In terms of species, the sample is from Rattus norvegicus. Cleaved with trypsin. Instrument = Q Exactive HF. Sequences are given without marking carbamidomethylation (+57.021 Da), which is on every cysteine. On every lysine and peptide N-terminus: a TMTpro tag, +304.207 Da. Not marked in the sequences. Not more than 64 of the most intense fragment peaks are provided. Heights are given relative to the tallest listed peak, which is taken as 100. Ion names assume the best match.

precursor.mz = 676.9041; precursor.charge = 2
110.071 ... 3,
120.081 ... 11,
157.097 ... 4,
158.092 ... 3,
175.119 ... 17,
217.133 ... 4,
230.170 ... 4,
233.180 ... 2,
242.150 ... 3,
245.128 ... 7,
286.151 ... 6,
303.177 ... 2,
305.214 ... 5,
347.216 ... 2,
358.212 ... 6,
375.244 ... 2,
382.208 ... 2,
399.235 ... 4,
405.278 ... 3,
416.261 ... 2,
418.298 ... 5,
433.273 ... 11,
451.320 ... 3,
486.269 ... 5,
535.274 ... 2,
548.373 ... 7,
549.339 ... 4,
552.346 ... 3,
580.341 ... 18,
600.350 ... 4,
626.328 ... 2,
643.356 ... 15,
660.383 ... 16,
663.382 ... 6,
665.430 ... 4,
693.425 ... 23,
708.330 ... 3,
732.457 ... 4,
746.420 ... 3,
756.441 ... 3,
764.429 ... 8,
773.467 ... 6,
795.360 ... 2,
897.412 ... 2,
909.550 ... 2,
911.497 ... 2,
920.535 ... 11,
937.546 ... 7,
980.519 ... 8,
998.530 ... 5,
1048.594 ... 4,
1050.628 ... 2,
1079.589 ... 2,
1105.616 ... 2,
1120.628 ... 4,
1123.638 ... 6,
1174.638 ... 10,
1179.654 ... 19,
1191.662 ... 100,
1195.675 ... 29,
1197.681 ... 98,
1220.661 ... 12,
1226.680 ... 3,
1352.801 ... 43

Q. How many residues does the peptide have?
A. It contains 8 residues.

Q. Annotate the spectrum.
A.
mz,ion
120.081,imm F
158.092,y1-NH3
175.119,y1
286.151,y2-NH3
303.177,y2
305.214,tag ion
358.212,internal-FLP
399.235,y3-NH3
405.278,a1
416.261,y3
433.273,b1
486.269,internal-PFLQ
552.346,a2
580.341,b2
643.356,y5-NH3
660.383,y5
665.430,a3
693.425,b3
756.441,y6-NH3
773.467,y6
909.550,a5
920.535,y7
937.546,b5
1050.628,b6
1352.801,precursor

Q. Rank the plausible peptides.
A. QFLPFLQR (prob. 99%)